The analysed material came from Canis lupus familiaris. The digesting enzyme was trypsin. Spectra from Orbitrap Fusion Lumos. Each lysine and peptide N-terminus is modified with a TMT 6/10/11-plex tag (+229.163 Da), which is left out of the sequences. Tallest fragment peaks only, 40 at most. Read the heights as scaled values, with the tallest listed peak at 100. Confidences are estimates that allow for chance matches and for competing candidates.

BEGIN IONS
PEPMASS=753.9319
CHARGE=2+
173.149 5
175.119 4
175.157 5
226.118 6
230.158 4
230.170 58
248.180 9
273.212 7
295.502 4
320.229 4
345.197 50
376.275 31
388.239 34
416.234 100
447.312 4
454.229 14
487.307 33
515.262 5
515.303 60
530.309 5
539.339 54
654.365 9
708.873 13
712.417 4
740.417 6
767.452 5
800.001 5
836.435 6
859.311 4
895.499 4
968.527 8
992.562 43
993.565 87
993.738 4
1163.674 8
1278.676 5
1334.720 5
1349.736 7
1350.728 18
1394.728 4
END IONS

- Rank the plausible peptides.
  DAVPGALDYK
Estimated probability: 99%

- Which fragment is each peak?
  376.275 -> y1; 539.339 -> y2; 654.365 -> y3; 767.452 -> y4; 992.562 -> y7; 345.197 -> b1; 416.234 -> b2; 515.303 -> b3; 740.417 -> b6; 968.527 -> b8; 388.239 -> a2; 487.307 -> a3; 712.417 -> a6; 226.118 -> internal-PGA; 454.229 -> internal-PGALD; 230.170 -> intact tag